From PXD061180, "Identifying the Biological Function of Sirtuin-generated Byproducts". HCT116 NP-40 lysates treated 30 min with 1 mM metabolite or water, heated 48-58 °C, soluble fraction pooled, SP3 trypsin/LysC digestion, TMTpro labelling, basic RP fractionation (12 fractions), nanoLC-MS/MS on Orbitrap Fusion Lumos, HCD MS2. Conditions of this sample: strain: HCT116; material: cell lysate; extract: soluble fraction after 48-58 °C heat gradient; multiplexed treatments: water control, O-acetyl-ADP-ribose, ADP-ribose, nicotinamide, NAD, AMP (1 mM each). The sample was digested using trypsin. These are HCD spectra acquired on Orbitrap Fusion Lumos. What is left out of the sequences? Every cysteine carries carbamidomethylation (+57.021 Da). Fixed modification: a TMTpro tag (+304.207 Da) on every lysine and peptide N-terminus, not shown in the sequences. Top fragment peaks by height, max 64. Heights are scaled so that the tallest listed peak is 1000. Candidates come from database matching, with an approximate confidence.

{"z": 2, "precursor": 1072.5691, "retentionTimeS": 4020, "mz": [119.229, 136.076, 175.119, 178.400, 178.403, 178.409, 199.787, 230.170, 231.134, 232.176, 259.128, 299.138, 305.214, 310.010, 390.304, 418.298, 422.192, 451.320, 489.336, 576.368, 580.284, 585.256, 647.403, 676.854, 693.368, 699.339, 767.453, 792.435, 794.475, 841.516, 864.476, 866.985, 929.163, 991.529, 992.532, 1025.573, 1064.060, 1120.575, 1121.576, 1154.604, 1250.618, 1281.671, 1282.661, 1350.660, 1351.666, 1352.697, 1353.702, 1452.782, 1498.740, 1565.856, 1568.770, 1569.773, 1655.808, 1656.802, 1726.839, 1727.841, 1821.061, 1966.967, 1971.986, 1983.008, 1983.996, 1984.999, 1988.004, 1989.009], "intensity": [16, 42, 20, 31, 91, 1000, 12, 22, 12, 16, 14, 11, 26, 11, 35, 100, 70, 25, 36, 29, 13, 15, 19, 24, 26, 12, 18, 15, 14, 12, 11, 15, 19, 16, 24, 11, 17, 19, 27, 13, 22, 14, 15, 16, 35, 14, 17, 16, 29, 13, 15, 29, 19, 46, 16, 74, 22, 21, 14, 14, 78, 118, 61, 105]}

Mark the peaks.
y1 +R at 175.119 | y4 +YNQ at 580.284 | y5 +L at 693.368 | y6 +V at 792.435 | y8 +QA at 991.529 | y9 +E at 1120.575 | y11 +TE at 1350.660 | y13 +AF at 1568.770 | y14 +S at 1655.808 | y15 +A at 1726.839 | b1 +L at 418.298 | b2 +A at 489.336 | b3 +S at 576.368 | b4 +A at 647.403 | b5 +F at 794.475 | b9 at 1281.671 | b10 +A at 1352.697 | a1 at 390.304 | p-NH3++ at 1064.060 | Imm-Y at 136.076 | whole tag at 305.214 | b10 iso1 at 1353.702 | y13 iso1 at 1569.773

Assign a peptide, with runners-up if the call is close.
LASAFTEEQAVLYNQR 99%

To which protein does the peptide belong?
Signal recognition particle subunit SRP68 (SRP68, Q9UHB9), residues 221 to 236.

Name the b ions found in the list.
b1, b2, b3, b4, b5, b9 and b10.